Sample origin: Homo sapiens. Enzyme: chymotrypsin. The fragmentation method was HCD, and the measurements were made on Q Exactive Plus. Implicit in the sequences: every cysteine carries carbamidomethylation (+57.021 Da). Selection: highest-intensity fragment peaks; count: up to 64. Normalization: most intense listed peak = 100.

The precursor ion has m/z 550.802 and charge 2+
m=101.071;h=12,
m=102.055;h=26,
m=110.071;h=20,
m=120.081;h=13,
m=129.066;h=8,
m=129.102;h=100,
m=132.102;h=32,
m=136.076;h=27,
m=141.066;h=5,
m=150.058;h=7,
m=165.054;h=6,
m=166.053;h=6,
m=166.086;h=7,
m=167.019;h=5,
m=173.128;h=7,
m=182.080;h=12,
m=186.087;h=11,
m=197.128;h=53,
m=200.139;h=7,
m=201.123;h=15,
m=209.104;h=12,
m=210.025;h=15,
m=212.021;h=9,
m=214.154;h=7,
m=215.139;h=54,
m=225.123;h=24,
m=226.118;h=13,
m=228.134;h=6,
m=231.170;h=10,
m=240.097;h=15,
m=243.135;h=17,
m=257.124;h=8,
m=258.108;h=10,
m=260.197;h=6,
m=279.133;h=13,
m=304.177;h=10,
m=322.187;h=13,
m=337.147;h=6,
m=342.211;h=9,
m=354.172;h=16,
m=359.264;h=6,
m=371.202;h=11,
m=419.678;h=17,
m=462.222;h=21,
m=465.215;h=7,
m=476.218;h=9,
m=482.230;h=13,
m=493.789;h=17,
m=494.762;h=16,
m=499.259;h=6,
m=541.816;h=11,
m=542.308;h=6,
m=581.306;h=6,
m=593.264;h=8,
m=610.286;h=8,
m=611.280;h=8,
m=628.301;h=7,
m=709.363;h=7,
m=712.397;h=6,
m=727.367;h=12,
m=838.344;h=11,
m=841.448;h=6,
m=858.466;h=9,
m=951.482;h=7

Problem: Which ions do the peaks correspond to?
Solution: y1 = 132.102, y2 = 231.170, y3 = 359.264, y7 = 858.466, b2 = 243.135, b5 = 628.301, y6-NH3 = 712.397, y7-NH3 = 841.448, b2-H2O = 225.123, b3-H2O = 354.172, b4-H2O = 482.230, b5-H2O = 610.286, b8-H2O = 951.482, a1 = 102.055, a2 = 215.139, internal NKV = 342.211, internal QNK = 371.202, internal QQNK = 499.259, immonium Q = 101.071

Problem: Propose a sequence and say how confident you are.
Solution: ELEQQNKVL
Conf.: high

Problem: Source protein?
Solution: Neurofilament light polypeptide (NEFL, P07196), residues 110 to 118.

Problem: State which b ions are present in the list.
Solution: b2 and b5.

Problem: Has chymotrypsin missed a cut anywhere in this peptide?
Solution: The number of missed sites is 1: after L2.

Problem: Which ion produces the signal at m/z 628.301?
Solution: At m/z 628.301 the ion is b5, which denotes the first 5 residues (ELEQQ), charge 1+.